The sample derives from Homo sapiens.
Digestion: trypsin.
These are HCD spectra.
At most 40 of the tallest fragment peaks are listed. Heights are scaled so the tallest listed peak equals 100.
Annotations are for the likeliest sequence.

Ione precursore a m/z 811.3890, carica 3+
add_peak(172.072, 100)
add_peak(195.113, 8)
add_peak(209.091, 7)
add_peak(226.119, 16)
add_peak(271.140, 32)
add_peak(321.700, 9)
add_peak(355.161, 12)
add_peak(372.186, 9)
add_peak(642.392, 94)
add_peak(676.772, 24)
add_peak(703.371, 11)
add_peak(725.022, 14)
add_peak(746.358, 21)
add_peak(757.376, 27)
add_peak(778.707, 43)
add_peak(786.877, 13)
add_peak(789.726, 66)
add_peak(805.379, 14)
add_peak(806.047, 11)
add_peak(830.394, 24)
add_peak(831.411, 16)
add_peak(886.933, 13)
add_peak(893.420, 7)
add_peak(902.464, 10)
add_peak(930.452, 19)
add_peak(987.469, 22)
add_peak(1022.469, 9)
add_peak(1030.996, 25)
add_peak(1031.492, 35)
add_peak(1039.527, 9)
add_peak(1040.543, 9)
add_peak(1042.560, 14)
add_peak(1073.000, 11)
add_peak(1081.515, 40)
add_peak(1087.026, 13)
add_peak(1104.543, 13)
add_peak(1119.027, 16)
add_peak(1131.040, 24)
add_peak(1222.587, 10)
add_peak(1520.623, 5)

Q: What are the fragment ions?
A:
y5	642.392
y5^2+	321.700
y9	1042.560
y14^2+	786.877
y15^2+	830.394
y16^2+	886.933
y17^2+	930.452
y18^2+	987.469
y19^2+	1030.996
y20^2+	1081.515
y21^2+	1131.040
b1	172.072
b2	271.140
b3	372.186
b19^2+	1022.469
y20-NH3^2+	1073.000
b3-NH3	355.161
precursor-H2O^3+	805.379
y19^2+ isotope	1031.492

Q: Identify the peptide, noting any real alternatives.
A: [Carbamyl]-QVTSNSLSGTQEDGLDDPRLEK
Chance of being right: 0.99

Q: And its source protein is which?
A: Alpha-2-macroglobulin receptor-associated protein (LRPAP1, P30533), residues 132 to 153.

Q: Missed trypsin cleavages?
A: Cleavage was missed after R19, for a total of 1.

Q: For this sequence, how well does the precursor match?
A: From the calculated m/z, 811.3894, an error of -0.5 ppm follows.